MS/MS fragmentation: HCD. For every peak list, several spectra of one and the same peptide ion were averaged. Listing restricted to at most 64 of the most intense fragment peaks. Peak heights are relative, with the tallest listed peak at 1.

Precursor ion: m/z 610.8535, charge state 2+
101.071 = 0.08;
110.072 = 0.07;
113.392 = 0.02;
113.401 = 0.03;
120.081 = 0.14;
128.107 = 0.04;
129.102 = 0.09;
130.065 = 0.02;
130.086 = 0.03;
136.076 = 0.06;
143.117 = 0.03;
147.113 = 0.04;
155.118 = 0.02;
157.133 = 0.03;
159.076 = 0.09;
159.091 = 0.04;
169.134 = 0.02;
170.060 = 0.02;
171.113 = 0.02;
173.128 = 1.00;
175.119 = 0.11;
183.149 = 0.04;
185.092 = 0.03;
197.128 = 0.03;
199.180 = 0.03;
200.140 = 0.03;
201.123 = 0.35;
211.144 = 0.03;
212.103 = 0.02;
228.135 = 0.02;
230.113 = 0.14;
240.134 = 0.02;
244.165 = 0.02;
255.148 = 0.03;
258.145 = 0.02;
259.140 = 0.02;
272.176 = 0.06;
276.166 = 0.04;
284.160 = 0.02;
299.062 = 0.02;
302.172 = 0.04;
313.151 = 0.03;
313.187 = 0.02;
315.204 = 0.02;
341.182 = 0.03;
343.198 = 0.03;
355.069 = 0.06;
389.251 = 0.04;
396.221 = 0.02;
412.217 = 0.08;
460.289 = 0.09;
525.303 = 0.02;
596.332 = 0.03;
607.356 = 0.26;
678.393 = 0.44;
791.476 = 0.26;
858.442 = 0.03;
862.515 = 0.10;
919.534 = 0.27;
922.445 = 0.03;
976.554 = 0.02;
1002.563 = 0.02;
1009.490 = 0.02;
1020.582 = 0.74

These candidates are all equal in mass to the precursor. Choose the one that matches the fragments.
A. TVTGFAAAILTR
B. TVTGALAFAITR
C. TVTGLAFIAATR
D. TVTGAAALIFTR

Answer: B
Matched b and y ions by option: 9 for A, 12 for B, 9 for C and 9 for D.

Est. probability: 99%
Marked peaks: imm. F = 120.081, internal-TG = 159.076, a2 = 173.128, y1 = 175.119, b2 = 201.123, internal-TGA-H2O = 212.103, internal-TGA = 230.113, internal-VTG-H2O = 240.134, internal-VTG = 258.145, y2-NH3 = 259.140, y2 = 276.166, b3-H2O = 284.160, b3 = 302.172, internal-GALA = 313.187, b4-H2O = 341.182, internal-TGAL = 343.198, y3 = 389.251, b5-H2O = 412.217, y4 = 460.289, b6-H2O = 525.303, y5 = 607.356, y6 = 678.393, y7 = 791.476, y8 = 862.515, y9 = 919.534, y10-H2O = 1002.563, y10 = 1020.582